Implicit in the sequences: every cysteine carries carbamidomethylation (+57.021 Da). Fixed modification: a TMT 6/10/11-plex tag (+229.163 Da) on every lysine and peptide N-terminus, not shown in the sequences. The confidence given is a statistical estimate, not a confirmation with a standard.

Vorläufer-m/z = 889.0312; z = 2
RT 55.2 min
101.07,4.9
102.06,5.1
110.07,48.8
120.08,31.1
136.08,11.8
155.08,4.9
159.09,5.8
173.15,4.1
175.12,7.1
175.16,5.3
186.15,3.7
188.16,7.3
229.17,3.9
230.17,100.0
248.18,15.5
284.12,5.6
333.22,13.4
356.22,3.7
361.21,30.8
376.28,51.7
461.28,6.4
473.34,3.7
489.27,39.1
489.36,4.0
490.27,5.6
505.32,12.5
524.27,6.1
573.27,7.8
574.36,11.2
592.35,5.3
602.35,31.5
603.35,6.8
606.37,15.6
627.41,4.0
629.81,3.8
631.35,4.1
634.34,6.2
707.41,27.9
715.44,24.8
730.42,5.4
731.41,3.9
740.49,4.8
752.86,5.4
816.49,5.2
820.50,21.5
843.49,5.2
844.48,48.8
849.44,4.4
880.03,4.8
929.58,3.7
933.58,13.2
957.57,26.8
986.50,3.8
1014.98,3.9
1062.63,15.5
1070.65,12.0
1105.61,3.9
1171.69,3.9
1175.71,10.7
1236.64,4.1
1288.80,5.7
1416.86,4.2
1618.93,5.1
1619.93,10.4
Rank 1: MQLLEIITTEK, 99%
PTMs: only the fixed ones | Chemical formula: C74[13C]8H143N15[15N]2O23S | Calculated monoisotopic mass: 1776.0473 Da | Precursor error: +0.3 ppm | Bond coverage: 10 of 10 | Stretches of unproven order: none
Fragment assignments:
ion	m/z
y_1	376.28
y_2	505.32
y_3	606.37
y_4	707.41
y_5	820.50
y_6	933.58
y_7	1062.63
y_8	1175.71
y_9	1288.80
y_10	1416.86
b_1	361.21
b_2	489.27
b_3	602.35
b_4	715.44
b_5	844.48
b_6	957.57
b_7	1070.65
b_8	1171.69
a_1	333.22
a_2	461.28
a_3	574.36
a_5	816.49
precursor-18^2+	880.03
internal-LLE	356.22
immonium Q	101.07
immonium E	102.06
whole tag	230.17

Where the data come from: The sample derives from Homo sapiens. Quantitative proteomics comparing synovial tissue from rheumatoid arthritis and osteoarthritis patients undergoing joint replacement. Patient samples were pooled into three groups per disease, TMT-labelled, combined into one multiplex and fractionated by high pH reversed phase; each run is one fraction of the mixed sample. Sample conditions: run type: fraction series; material: synovial tissue; mixed groups: rheumatoid arthritis pools and osteoarthritis pools; extract: high pH reversed-phase peptide fraction. Digestion: trypsin. Spectra were recorded on Q Exactive using HCD fragmentation.